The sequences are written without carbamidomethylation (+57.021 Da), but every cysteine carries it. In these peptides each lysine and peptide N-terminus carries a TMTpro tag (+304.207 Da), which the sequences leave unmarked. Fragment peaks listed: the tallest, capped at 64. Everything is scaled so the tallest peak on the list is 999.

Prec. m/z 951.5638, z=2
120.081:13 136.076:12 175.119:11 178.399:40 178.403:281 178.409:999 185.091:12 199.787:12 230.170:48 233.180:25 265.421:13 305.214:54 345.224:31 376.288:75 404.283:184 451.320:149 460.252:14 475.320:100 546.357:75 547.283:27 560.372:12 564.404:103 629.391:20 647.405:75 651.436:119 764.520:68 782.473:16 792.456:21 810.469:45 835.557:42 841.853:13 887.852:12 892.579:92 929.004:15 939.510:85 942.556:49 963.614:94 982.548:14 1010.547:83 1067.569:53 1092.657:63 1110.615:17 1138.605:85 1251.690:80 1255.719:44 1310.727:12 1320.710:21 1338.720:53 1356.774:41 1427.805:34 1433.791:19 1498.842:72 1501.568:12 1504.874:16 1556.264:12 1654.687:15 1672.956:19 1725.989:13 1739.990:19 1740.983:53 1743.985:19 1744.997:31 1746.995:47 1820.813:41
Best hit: VAATYEAGALSLK
ID confidence: 99%
Modified residues: only the fixed ones; Theoretical neutral mass: 1901.1119 Da; Precursor error: +0.6 ppm; Intensity explained: 54%; Bond coverage: 12 of 12; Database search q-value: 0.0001; From protein: Alsin (ALS2, Q96Q42); Location: 407-419
Annotated peaks:
* 404.283 = b1
* 451.320 = y1
* 651.436 = y3
* 564.404 = y2
* 475.320 = b2
* 963.614 = y7
* 892.579 = y6
* 939.510 = b6
* 1138.605 = b9
* 1010.547 = b7
* 1251.690 = b10
* 376.288 = a1
* 546.357 = b3
* 647.405 = b4
* 1498.842 = y12
* 764.520 = y4
* 1092.657 = y8
* 305.214 = cleaved tag
* 1338.720 = b11
* 1067.569 = b8
* 942.556 = precursor-H2O²⁺
* 810.469 = b5
* 1255.719 = y9
* 835.557 = y5
* 1356.774 = y10
* 1427.805 = y11
* 792.456 = b5-H2O
* 1320.710 = b11-H2O
* 629.391 = b4-H2O
* 1433.791 = b12-H2O
* 1110.615 = a9
* 782.473 = a5
* 982.548 = a7
* 136.076 = imm. Y
* 1310.727 = a11

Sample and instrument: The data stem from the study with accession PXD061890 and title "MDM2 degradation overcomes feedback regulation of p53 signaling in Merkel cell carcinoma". Organism: Homo sapiens. Digestion enzyme: trypsin. Fragment spectra were generated by HCD and measured on Orbitrap Fusion Lumos.